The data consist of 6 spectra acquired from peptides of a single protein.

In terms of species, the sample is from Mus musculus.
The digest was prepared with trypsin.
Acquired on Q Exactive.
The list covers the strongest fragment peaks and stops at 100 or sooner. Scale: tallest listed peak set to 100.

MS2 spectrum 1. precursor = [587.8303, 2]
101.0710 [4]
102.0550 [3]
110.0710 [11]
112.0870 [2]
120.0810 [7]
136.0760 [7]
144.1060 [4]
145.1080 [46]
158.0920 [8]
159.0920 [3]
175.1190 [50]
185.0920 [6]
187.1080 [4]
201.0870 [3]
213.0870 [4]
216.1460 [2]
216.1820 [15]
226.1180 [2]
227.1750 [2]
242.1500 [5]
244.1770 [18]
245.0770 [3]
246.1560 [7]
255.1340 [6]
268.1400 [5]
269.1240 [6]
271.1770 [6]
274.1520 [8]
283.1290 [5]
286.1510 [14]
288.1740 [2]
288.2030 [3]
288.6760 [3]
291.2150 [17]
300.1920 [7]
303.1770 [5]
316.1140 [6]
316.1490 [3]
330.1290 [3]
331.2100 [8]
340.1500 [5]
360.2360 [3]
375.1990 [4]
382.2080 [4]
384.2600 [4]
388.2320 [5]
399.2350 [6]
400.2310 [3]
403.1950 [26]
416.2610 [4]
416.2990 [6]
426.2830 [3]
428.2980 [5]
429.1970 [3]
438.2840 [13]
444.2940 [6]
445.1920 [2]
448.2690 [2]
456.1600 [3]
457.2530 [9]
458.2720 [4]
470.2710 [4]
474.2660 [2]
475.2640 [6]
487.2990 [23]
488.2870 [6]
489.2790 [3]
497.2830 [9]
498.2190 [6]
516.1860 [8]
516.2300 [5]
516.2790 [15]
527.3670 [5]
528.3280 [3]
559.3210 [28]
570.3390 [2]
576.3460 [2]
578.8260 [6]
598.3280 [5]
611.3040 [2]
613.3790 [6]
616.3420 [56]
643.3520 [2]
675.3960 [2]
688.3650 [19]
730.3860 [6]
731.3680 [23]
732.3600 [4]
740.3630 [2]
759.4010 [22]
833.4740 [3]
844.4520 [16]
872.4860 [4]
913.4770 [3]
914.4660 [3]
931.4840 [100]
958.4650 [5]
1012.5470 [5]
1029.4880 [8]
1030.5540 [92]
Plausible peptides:
- [iTRAQ4plex]-VSLDEALQR (prob. 0.99)
What each peak is:
* 101.07 = Q immonium
* 102.06 = E immonium
* 112.09 = R-NH3 immonium
* 145.11 = whole tag
* 158.09 = y1-NH3
* 175.12 = y1
* 201.09 = int EA
* 216.18 = a1
* 242.15 = int LQ
* 244.18 = b1
* 245.08 = int DE
* 286.15 = y2-NH3
* 303.18 = y2
* 316.11 = int DEA
* 316.15 = int SLD
* 331.21 = b2
* 399.24 = y3-NH3
* 416.26 = y3
* 416.30 = a3
* 426.28 = b3-H2O
* 429.20 = int LDEA
* 444.29 = b3
* 445.19 = int SLDE
* 470.27 = y4-NH3
* 487.30 = y4
* 559.32 = b4
* 578.83 = precursor-H2O^2
* 598.33 = y5-H2O
* 616.34 = y5
* 688.37 = b5
* 731.37 = y6
* 759.40 = b6
* 844.45 = y7
* 872.49 = b7
* 913.48 = y8-H2O
* 914.47 = y8-NH3
* 931.48 = y8

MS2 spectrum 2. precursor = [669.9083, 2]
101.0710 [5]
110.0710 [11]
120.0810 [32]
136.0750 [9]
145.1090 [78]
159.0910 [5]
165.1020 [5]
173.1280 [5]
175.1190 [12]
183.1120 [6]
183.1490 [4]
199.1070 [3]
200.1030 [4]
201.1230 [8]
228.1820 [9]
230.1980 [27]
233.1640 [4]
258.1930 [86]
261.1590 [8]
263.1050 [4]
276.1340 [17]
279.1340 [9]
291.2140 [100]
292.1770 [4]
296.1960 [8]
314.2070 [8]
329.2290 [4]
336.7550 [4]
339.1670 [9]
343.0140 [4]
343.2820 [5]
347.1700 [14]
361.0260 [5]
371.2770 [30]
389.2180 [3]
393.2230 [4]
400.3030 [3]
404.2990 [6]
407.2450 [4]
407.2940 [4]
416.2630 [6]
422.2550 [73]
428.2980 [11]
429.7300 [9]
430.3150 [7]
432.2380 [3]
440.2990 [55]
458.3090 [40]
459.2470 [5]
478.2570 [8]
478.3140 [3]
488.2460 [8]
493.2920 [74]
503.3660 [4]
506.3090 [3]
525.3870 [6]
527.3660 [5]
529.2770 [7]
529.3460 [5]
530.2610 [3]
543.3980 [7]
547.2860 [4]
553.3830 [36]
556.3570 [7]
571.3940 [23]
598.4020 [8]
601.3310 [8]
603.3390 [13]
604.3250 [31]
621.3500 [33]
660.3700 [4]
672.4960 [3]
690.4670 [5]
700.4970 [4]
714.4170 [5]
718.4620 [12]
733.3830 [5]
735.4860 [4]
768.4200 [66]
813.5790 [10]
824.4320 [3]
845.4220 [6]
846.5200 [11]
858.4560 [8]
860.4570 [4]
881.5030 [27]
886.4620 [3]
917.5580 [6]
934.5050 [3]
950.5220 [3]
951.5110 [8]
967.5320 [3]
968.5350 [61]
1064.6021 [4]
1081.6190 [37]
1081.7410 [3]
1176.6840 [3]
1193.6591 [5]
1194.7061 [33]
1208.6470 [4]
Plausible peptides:
- [iTRAQ4plex]-LISLFQAMK[iTRAQ4plex] (prob. 0.99)
What each peak is:
* 101.07 = Q immonium
* 120.08 = F immonium
* 145.11 = whole tag
* 173.13 = int IS-CO
* 183.11 = int IS-H2O
* 200.10 = int QA
* 201.12 = int IS
* 230.20 = a1
* 233.16 = int LF-CO
* 258.19 = b1
* 261.16 = int LF
* 276.13 = int FQ
* 291.21 = y1
* 296.20 = int ISL-H2O
* 314.21 = int ISL
* 343.28 = a2
* 347.17 = int FQA
* 371.28 = b2
* 389.22 = int LFQ
* 422.26 = y2
* 430.32 = a3
* 440.30 = b3-H2O
* 458.31 = b3
* 493.29 = y3
* 543.40 = a4
* 553.38 = b4-H2O
* 571.39 = b4
* 603.34 = y4-H2O
* 604.33 = y4-NH3
* 621.35 = y4
* 690.47 = a5
* 718.46 = b5
* 768.42 = y5
* 846.52 = b6
* 881.50 = y6
* 917.56 = b7
* 950.52 = y7-H2O
* 951.51 = y7-NH3
* 968.54 = y7
* 1064.60 = y8-NH3
* 1081.62 = y8

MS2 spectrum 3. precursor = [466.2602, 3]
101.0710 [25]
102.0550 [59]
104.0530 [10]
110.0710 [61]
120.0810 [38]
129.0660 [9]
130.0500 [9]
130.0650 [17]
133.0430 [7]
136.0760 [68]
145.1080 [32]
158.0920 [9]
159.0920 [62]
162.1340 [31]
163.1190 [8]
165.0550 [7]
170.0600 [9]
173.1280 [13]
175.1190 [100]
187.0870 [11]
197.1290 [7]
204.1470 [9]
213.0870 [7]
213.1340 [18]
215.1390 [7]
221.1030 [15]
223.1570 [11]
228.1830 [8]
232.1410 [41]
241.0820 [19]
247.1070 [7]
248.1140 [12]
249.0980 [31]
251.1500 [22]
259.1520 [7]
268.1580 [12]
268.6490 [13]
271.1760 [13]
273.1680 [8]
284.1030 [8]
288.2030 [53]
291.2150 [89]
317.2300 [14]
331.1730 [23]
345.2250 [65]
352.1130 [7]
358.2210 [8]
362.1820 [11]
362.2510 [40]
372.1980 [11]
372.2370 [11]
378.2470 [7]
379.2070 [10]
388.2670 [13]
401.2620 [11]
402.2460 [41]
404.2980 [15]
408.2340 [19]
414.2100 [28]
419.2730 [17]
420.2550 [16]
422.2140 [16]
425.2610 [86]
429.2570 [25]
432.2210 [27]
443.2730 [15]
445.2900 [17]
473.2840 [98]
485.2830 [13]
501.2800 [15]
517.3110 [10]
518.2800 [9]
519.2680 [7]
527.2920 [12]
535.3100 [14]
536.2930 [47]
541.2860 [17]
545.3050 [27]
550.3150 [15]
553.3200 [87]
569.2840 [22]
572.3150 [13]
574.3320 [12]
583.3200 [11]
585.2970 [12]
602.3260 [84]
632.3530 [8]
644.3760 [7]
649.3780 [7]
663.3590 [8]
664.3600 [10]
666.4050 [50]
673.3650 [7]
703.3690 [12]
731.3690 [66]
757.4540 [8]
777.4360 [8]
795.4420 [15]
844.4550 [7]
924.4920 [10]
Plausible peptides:
- [iTRAQ4plex]-SIQEELQHLR (prob. 0.99)
What each peak is:
* 101.07 = Q immonium
* 102.06 = E immonium
* 110.07 = H immonium
* 145.11 = whole tag
* 158.09 = y1-NH3
* 175.12 = y1
* 204.15 = a1
* 213.13 = y3^2
* 223.16 = int HL-CO
* 232.14 = b1
* 251.15 = int HL
* 268.65 = y4-NH3^2
* 271.18 = y2-NH3
* 288.20 = y2
* 317.23 = a2
* 345.23 = b2
* 379.21 = int LQH
* 408.23 = y3-NH3
* 425.26 = y3
* 445.29 = a3
* 473.28 = b3
* 535.31 = y4-H2O
* 536.29 = y4-NH3
* 553.32 = y4
* 574.33 = a4
* 583.32 = y9^2
* 585.30 = b4-NH3
* 602.33 = b4
* 649.38 = y5-NH3
* 666.41 = y5
* 703.37 = a5
* 731.37 = b5
* 777.44 = y6-H2O
* 795.44 = y6
* 844.46 = b6
* 924.49 = y7

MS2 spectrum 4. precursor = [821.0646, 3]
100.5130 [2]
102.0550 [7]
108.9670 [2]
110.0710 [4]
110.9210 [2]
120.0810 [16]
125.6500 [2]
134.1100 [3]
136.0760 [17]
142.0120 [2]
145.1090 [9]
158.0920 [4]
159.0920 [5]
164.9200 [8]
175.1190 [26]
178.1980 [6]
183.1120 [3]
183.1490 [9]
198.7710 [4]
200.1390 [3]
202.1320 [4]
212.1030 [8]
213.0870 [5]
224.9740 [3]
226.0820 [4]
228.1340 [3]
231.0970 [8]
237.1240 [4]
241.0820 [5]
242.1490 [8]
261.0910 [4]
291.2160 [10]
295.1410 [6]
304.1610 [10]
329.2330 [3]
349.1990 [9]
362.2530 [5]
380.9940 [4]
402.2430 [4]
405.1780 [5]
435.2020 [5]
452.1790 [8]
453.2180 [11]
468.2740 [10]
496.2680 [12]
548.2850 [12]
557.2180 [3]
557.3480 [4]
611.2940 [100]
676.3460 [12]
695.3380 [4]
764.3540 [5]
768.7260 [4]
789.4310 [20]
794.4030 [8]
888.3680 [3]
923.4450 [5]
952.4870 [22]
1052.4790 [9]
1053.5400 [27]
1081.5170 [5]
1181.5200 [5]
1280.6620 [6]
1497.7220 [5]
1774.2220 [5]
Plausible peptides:
- [iTRAQ4plex]-GFFDPNTEENLTYLQLMER (prob. 0.99)
What each peak is:
* 102.06 = E immonium
* 120.08 = F immonium
* 136.08 = Y immonium
* 145.11 = whole tag
* 158.09 = y1-NH3
* 175.12 = y1
* 200.14 = int NL-CO
* 202.13 = b1
* 212.10 = int PN
* 213.09 = int DP
* 228.13 = int NL
* 231.10 = int TE
* 242.15 = int LQ
* 261.09 = int ME
* 304.16 = y2
* 349.20 = b2
* 435.20 = y3
* 468.27 = a3
* 496.27 = b3
* 548.29 = y4
* 611.29 = b4
* 676.35 = y5
* 789.43 = y6
* 923.45 = b7
* 952.49 = y7
* 1052.48 = b8
* 1053.54 = y8
* 1181.52 = b9
* 1280.66 = y10

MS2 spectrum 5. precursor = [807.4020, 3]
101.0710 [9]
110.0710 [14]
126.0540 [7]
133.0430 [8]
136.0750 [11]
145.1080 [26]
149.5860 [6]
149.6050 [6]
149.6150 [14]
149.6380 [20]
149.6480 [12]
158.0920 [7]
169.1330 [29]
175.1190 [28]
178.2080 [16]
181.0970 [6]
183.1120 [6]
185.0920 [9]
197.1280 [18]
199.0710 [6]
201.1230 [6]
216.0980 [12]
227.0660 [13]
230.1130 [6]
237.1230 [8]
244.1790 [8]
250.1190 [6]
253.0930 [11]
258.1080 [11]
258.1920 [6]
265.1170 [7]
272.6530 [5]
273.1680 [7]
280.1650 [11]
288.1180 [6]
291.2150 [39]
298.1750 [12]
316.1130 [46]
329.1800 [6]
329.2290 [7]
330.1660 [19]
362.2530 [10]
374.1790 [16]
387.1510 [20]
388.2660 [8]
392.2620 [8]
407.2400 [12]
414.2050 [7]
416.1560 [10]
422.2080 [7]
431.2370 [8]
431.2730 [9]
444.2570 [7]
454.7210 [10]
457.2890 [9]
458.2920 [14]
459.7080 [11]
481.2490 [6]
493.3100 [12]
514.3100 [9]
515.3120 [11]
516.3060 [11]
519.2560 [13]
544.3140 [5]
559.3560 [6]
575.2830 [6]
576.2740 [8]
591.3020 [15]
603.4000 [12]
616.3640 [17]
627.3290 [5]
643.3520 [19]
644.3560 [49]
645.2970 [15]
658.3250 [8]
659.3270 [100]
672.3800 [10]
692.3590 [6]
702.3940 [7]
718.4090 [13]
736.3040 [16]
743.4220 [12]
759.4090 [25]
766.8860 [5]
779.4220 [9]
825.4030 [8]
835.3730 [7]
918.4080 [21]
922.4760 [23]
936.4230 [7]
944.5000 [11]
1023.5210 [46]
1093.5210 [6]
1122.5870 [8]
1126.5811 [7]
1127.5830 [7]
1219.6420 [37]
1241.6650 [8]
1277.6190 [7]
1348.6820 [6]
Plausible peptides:
- [iTRAQ4plex]-VYHDPSTQEPVTYSQLQQR (prob. 0.99)
What each peak is:
* 101.07 = Q immonium
* 110.07 = H immonium
* 136.08 = Y immonium
* 145.11 = whole tag
* 158.09 = y1-NH3
* 175.12 = y1
* 244.18 = b1
* 272.65 = b3^2
* 280.17 = int PVT-H2O
* 298.18 = int PVT
* 329.18 = int SQL
* 330.17 = b4^2
* 407.24 = b2
* 414.21 = y3-NH3
* 416.16 = int YHD
* 422.21 = b6^2
* 431.24 = y3
* 516.31 = a3
* 544.31 = y4
* 659.33 = b4
* 672.38 = y5
* 759.41 = y6
* 825.40 = b6-H2O
* 922.48 = y7
* 1023.52 = y8
* 1122.59 = y9
* 1219.64 = y10
* 1348.68 = y11

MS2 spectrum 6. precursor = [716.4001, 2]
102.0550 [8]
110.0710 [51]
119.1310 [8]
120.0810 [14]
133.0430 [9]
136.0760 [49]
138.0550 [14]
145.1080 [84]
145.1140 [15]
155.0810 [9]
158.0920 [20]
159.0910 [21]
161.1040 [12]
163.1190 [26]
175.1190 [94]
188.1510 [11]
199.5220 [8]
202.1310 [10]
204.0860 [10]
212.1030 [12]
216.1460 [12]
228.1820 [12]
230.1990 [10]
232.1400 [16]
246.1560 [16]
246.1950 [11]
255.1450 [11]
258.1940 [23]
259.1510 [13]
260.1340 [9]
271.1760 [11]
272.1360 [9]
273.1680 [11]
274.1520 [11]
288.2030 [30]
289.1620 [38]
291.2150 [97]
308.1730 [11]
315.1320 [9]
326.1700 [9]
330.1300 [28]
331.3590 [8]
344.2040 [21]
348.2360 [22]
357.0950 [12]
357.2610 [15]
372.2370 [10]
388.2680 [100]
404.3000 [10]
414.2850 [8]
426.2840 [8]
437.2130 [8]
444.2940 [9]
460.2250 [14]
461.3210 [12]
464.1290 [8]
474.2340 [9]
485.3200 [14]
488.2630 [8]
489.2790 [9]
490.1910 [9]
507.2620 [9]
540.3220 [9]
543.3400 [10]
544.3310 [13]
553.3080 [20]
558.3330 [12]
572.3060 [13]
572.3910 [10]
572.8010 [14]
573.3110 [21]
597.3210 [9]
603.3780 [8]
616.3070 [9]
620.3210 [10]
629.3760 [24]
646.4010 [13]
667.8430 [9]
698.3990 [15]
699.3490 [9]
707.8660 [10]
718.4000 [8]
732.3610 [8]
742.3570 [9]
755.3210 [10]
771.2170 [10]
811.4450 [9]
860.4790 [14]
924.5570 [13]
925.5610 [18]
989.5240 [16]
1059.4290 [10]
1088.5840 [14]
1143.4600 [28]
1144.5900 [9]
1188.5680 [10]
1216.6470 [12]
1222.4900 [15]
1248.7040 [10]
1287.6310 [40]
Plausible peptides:
- [iTRAQ4plex]-AQVEQELTTLR (prob. 0.99)
What each peak is:
* 102.06 = E immonium
* 145.11 = whole tag
* 158.09 = y1-NH3
* 175.12 = y1
* 188.15 = a1
* 216.15 = b1
* 271.18 = y2-NH3
* 288.20 = y2
* 344.20 = b2
* 572.31 = b4
* 603.38 = y5
* 860.48 = y7
* 989.52 = y8
* 1088.58 = y9
* 1144.59 = b9
* 1216.65 = y10

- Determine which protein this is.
  Plectin (Plec, Q9QXS1).